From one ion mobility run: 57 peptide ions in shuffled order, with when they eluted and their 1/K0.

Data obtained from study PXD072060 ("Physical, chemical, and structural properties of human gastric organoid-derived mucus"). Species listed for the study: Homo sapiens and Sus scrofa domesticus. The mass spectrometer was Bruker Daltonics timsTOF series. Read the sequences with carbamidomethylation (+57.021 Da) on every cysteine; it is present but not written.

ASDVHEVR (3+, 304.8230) RT 2.6 min; 1/K0 = 0.678
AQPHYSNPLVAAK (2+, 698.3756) RT 22.7 min; 1/K0 = 0.956
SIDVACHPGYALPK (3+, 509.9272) RT 30.0 min; 1/K0 = 0.822
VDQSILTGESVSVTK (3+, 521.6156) RT 31.9 min; 1/K0 = 0.788
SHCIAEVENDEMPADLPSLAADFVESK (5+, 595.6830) RT 64.3 min; 1/K0 = 0.865
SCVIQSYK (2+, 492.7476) RT 14.8 min; 1/K0 = 0.807
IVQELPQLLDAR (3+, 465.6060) RT 44.1 min; 1/K0 = 0.735
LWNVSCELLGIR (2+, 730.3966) RT 55.3 min; 1/K0 = 0.957
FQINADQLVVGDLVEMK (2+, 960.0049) RT 61.3 min; 1/K0 = 1.127
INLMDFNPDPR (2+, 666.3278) RT 43.7 min; 1/K0 = 0.899
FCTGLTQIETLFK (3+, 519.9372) RT 60.1 min; 1/K0 = 0.803
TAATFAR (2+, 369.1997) RT 7.6 min; 1/K0 = 0.724
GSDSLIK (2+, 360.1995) RT 8.6 min; 1/K0 = 0.705
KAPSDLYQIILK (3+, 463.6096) RT 43.8 min; 1/K0 = 0.718
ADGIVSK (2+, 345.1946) RT 3.8 min; 1/K0 = 0.691
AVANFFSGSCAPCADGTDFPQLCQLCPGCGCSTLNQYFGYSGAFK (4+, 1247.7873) RT 69.2 min; 1/K0 = 1.025
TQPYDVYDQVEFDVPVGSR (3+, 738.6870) RT 47.7 min; 1/K0 = 0.911
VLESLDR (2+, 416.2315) RT 15.5 min; 1/K0 = 0.761
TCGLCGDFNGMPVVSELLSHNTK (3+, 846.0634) RT 63.5 min; 1/K0 = 0.899
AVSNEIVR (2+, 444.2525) RT 12.6 min; 1/K0 = 0.765
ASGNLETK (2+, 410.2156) RT 2.2 min; 1/K0 = 0.753
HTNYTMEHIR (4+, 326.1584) RT 13.9 min; 1/K0 = 0.651
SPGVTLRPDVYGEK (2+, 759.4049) RT 27.0 min; 1/K0 = 0.982
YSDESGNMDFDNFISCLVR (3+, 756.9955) RT 65.8 min; 1/K0 = 0.890
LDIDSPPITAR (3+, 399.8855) RT 31.1 min; 1/K0 = 0.755
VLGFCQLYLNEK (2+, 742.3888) RT 45.6 min; 1/K0 = 0.979
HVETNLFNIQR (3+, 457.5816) RT 31.8 min; 1/K0 = 0.731
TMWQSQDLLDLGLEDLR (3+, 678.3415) RT 67.4 min; 1/K0 = 0.890
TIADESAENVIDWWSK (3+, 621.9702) RT 54.1 min; 1/K0 = 0.826
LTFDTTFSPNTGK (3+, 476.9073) RT 35.4 min; 1/K0 = 0.755
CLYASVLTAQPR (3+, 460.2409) RT 34.5 min; 1/K0 = 0.755
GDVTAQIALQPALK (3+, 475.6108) RT 36.5 min; 1/K0 = 0.754
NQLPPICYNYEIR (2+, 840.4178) RT 39.7 min; 1/K0 = 1.000
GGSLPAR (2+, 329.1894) RT 5.0 min; 1/K0 = 0.670
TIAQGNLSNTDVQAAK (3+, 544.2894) RT 21.4 min; 1/K0 = 0.794
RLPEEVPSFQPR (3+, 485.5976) RT 32.1 min; 1/K0 = 0.739
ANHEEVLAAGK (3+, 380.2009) RT 9.4 min; 1/K0 = 0.711
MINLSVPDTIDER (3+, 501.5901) RT 42.2 min; 1/K0 = 0.739
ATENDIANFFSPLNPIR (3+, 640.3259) RT 61.5 min; 1/K0 = 0.859
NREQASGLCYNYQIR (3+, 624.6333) RT 27.1 min; 1/K0 = 0.808
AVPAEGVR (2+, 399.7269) RT 8.5 min; 1/K0 = 0.721
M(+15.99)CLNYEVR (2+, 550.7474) RT 18.8 min; 1/K0 = 0.854
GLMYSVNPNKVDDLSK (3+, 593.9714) RT 34.8 min; 1/K0 = 0.767
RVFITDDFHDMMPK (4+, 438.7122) RT 43.9 min; 1/K0 = 0.756
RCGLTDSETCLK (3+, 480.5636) RT 17.5 min; 1/K0 = 0.767
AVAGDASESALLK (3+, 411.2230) RT 23.7 min; 1/K0 = 0.719
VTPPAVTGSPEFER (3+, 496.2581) RT 29.5 min; 1/K0 = 0.777
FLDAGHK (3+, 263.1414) RT 7.1 min; 1/K0 = 0.619
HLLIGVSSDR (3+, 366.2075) RT 22.1 min; 1/K0 = 0.723
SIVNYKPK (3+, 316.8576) RT 13.9 min; 1/K0 = 0.662
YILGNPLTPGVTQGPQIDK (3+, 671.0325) RT 45.1 min; 1/K0 = 0.907
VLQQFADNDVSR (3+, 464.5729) RT 23.4 min; 1/K0 = 0.750
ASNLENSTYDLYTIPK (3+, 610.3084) RT 40.3 min; 1/K0 = 0.832
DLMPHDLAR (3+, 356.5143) RT 25.0 min; 1/K0 = 0.715
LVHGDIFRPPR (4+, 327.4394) RT 25.6 min; 1/K0 = 0.665
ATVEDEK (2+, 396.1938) RT 2.2 min; 1/K0 = 0.739
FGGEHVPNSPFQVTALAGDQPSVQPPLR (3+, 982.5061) RT 52.8 min; 1/K0 = 0.984